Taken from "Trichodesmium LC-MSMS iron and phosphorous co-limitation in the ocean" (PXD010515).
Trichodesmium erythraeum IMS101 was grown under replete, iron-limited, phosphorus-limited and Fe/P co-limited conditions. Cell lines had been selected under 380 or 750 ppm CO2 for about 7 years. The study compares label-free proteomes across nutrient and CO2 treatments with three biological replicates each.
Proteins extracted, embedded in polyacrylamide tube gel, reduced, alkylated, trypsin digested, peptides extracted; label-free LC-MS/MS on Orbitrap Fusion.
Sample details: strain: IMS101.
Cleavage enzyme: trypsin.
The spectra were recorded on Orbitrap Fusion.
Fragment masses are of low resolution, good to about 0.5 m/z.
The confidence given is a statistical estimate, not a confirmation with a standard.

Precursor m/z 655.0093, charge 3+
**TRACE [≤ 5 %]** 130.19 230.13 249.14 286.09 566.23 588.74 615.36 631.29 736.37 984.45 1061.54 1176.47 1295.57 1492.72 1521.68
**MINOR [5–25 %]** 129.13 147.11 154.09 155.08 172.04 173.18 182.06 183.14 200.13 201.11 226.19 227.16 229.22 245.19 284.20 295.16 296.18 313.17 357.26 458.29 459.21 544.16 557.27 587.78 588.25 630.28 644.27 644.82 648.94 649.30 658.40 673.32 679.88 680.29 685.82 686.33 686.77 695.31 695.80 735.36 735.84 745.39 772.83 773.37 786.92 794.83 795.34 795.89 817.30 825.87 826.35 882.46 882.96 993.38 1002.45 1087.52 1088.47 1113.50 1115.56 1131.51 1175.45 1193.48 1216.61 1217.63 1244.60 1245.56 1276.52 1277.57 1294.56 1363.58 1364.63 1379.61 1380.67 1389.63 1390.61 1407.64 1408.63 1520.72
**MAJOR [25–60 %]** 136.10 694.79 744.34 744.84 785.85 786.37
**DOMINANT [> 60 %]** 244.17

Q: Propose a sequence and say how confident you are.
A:
- QALYENDRDSITVTIPK: 99%

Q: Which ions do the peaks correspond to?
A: y1 (147.11), y2 (244.17), y3 (357.26), y4 (458.29), y5 (557.27), y6 (658.40), y11 (1244.60), y12 2+ (679.88), y14 2+ (826.35), y15 2+ (882.46), b2 (200.13), b3 (313.17), y1-H2O (129.13), y2-H2O (226.19), y13-H2O 2+ (735.36), b2-H2O (182.06), b3-H2O (295.16), b3-NH3 (296.18), b9-H2O (1087.52), b11-H2O 2+ (644.27), b12-H2O 2+ (694.79), a2 (172.04), y13 2+ or b13-H2O 2+ (744.34), prec-H2O 3+ (649.30), imm(Y) (136.10), y11 iso1 (1245.56)

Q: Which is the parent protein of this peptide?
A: Glucose-6-phosphate isomerase (pgi, Q10XI2), residues 401 to 417.

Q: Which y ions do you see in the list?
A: y1, y2, y3, y4, y5, y6, y11, y12, y14 and y15.